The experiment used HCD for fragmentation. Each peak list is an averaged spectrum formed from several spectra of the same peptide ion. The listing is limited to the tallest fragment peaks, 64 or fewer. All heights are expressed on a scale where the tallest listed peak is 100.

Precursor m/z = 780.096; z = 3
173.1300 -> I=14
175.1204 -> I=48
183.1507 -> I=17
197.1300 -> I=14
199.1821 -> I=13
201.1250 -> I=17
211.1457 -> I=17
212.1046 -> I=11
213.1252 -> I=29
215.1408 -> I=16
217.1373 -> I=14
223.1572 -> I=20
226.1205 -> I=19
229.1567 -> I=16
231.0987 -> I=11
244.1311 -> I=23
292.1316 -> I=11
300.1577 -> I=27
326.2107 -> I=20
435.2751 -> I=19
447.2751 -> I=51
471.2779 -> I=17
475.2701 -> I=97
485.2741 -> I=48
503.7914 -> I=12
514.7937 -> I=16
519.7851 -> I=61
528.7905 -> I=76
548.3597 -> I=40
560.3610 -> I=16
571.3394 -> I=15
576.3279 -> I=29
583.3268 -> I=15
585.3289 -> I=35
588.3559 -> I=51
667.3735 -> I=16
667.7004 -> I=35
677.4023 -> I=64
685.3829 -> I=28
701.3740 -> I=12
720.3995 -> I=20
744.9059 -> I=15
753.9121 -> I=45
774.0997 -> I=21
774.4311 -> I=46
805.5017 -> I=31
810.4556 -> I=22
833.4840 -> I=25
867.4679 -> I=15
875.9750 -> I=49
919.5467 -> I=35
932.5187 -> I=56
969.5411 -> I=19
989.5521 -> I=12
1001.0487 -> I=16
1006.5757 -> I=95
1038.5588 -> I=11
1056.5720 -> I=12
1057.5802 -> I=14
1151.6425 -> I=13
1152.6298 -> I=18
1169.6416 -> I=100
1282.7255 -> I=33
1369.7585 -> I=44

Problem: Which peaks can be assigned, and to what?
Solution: 175.1204 -> y(1)+, 435.2751 -> y(3)+, 548.3597 -> y(4)+, 677.4023 -> y(5)+, 805.5017 -> y(6)+, 919.5467 -> y(7)+, 1006.5757 -> y(8)+, 503.7914 -> y(8)++, 1282.7255 -> y(10)+, 1369.7585 -> y(11)+, 685.3829 -> y(11)++, 753.9121 -> y(12)++, 810.4556 -> y(13)++, 875.9750 -> y(14)++, 932.5187 -> y(15)++, 1001.0487 -> y(16)++, 667.7004 -> y(16)+++, 475.2701 -> b(4)+, 588.3559 -> b(5)+, 969.5411 -> b(8)+, 485.2741 -> b(8)++, 1056.5720 -> b(9)+, 528.7905 -> b(9)++, 585.3289 -> b(10)++, 989.5521 -> y(8)-NH3+, 744.9059 -> y(12)-H2O++, 867.4679 -> y(14)-NH3++, 1038.5588 -> b(9)-H2O+, 519.7851 -> b(9)-H2O++, 1151.6425 -> b(10)-H2O+, 1152.6298 -> b(10)-NH3+, 576.3279 -> b(10)-H2O++, 197.1300 -> a(2)+, 447.2751 -> a(4)+, 560.3610 -> a(5)+, 774.0997 -> prec-H2O+++, 774.4311 -> prec-NH3+++, 1169.6416 -> prec++, 173.1300 -> internal SL-CO, 201.1250 -> internal SL, 1057.5802 -> b(9)+ isotope

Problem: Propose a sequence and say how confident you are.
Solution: Q[-17.0265]LLHLMIHSLYSNKEIFLR
Confidence: 0.99